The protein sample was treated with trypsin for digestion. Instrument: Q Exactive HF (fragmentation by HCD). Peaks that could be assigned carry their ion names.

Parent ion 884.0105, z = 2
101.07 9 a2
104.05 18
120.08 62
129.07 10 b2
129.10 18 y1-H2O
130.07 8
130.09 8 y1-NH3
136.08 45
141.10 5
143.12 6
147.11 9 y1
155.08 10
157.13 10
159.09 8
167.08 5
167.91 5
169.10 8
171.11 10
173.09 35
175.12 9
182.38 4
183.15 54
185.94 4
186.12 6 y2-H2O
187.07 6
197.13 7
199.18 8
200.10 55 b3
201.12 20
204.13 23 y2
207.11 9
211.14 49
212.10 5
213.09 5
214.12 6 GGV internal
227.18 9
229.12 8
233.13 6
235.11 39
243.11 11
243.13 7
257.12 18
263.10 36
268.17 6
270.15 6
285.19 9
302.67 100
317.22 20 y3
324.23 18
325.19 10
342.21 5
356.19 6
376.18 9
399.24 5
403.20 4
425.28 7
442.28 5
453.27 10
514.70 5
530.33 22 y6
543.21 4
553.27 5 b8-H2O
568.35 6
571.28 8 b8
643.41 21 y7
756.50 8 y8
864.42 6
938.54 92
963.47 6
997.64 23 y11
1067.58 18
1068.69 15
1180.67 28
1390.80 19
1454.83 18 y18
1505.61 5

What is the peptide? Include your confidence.
GAAIGGGSGAALGAILGGVIGK
ID confidence: confident

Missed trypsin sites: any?
No site was missed.